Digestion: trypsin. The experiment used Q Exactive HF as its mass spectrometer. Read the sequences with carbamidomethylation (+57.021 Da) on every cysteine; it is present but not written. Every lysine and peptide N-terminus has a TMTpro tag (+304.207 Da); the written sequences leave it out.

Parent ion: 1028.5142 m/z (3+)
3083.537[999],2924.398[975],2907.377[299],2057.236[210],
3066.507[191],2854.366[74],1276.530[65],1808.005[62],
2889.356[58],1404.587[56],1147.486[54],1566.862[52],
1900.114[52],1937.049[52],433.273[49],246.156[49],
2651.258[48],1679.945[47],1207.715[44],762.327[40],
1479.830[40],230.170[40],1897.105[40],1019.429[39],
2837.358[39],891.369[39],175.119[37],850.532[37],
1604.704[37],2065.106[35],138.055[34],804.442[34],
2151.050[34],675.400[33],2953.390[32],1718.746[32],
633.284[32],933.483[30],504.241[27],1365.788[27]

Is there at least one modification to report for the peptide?
No reportable modification.

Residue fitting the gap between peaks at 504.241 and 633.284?
The gap amounts to 129.043; the matching residue is glutamate (E) at residue mass 129.043.

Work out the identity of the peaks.
m/z 175.119: y1 +R
m/z 246.156: y2 +A
m/z 504.241: y4 +EE
m/z 633.284: y5 +E
m/z 762.327: y6 +E
m/z 891.369: y7 +E
m/z 1019.429: y8 +Q
m/z 1147.486: y9 +Q
m/z 1276.530: y10 +E
m/z 1404.587: y11 +Q
m/z 1604.704: y13 +SL
m/z 1718.746: y14 +N
m/z 2151.050: y15 +K
m/z 2651.258: y19
m/z 433.273: b1 +Q
m/z 675.400: b3 +LE
m/z 804.442: b4 +E
m/z 933.483: b5 +E
m/z 1365.788: b6 +K
m/z 1479.830: b7 +N
m/z 1566.862: b8 +S
m/z 1679.945: b9 +L
m/z 1808.005: b10 +Q
m/z 1937.049: b11 +E
m/z 2065.106: b12 +Q
m/z 3083.537: prec

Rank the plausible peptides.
{"QLEEEKNSLQEQQEEEEEAR": 0.99}